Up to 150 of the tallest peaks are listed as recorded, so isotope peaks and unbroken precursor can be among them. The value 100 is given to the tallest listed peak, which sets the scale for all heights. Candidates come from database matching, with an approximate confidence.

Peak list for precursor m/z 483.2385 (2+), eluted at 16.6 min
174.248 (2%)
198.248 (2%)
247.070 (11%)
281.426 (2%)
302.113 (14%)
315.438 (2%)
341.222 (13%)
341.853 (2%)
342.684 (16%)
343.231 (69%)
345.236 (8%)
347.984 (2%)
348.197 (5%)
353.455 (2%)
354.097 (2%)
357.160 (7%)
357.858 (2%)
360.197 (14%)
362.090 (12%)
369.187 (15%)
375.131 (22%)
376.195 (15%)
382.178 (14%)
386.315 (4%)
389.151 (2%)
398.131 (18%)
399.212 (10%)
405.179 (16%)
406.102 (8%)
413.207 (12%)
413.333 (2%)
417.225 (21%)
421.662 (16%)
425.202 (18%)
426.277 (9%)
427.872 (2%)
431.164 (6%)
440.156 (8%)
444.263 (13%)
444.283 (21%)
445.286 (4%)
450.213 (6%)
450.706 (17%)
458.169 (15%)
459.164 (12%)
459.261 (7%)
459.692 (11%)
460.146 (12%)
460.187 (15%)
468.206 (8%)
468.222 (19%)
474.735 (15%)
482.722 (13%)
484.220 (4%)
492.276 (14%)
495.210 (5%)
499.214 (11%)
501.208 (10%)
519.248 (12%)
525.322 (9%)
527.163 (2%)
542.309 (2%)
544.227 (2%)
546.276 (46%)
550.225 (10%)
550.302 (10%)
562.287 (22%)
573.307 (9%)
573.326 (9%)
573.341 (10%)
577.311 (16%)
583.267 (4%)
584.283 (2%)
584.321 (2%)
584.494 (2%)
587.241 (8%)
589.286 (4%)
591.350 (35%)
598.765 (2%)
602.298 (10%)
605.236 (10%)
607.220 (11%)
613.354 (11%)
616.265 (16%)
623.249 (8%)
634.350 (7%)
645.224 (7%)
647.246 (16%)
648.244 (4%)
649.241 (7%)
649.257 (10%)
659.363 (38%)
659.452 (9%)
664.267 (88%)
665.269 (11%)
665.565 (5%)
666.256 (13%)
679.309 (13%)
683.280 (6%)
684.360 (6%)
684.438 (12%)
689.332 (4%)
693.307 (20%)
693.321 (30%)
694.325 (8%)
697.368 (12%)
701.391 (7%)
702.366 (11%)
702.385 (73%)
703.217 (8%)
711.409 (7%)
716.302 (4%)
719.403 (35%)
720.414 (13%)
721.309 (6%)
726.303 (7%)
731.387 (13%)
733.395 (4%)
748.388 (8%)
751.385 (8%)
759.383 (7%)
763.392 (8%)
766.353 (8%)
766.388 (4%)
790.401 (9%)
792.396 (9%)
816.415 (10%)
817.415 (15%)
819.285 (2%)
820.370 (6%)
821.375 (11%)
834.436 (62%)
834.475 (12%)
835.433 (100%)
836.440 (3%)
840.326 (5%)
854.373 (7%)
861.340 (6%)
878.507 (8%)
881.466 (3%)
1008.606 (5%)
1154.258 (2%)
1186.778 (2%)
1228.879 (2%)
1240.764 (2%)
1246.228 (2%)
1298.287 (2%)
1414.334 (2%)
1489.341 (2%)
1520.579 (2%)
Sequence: MDQFTPVK
Assignment confidence: 99%
PTMs: none
Molecular formula: C43H68N10O13S
Calculated mass: 964.4688 Da
Error: -6.6 ppm
Intensity explained: 24%
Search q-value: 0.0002
Protein match: F-actin-capping protein subunit alpha-1 (CAPZA1, P52907)
Protein positions: 59-66
Specificity: one end was not made by the enzyme
Peak annotations:
343.231,y3
444.283,y4
591.350,y5
719.403,y6
834.436,y7
247.070,b2
375.131,b3
623.249,b5
426.277,y4-H2O
573.341,y5-H2O
701.391,y6-H2O
702.385,y6-NH3
816.415,y7-H2O
817.415,y7-NH3
605.236,b5-H2O
474.735,precursor-NH3++
445.286,y4 13C

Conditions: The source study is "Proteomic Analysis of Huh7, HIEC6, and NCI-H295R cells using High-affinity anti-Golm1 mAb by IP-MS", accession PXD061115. Source organism: Homo sapiens. Recorded for this sample: strain: NCI-H295R; treatment: control IgG pull-down; extract: immunoprecipitation. Digest: trypsin. Measured on Bruker Daltonics timsTOF series.